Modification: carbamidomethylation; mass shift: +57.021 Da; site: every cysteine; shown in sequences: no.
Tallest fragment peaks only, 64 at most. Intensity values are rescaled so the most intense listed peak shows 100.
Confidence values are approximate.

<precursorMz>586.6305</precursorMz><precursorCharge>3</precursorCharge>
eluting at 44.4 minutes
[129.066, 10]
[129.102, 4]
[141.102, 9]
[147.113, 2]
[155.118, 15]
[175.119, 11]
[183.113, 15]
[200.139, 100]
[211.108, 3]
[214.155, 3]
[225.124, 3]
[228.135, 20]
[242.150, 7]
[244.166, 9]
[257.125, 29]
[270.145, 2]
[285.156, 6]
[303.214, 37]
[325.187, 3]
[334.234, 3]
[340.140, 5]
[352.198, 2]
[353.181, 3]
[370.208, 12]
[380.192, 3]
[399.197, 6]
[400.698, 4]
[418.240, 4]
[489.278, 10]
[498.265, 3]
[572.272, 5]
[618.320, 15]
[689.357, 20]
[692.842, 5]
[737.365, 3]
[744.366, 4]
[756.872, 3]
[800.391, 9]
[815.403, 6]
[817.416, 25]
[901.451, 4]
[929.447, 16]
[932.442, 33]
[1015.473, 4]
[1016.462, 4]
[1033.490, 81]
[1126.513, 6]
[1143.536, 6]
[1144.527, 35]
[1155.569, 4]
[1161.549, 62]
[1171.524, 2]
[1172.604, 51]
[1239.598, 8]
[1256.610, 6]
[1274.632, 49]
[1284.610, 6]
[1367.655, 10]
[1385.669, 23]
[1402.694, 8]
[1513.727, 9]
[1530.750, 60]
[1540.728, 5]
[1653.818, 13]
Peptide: NIGAQLQTDQAEADKR
Confidence: high
Other possibilities: nothing close
Modifications: none | Molecular formula: C71H120N24O28 | Mass error: -0.4 ppm | Backbone bonds with an ion: 14 of 15 | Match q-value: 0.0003 | Stretches of unproven order: N1-I2
Fragment annotation: internal GA 129.066; y1 175.119; a2 200.139; b2-NH3 211.108; internal QL-CO 214.155; b2 228.135; internal QL 242.150; internal GAQ 257.125; b3 285.156; y2 303.214; internal QLQ 370.208; y7-NH3++ 400.698; y3 418.240; y4 489.278; y10-H2O++ 572.272; y5 618.320; y6 689.357; y12-H2O++ 692.842; y13++ 737.365; y14-H2O++ 756.872; y7-NH3 800.391; y7 817.416; y8 932.442; y9-H2O 1015.473; y9-NH3 1016.462; y9 1033.490; y10-H2O 1143.536; y10-NH3 1144.527; y10 1161.549; y11 1274.632; y12-NH3 1385.669; y12 1402.694; y14-NH3 1513.727; y14 1530.750

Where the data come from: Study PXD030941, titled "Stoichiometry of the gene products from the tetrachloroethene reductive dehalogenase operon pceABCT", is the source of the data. The proteins were cleaved with trypsin. Analysis was carried out on Orbitrap Exploris 480.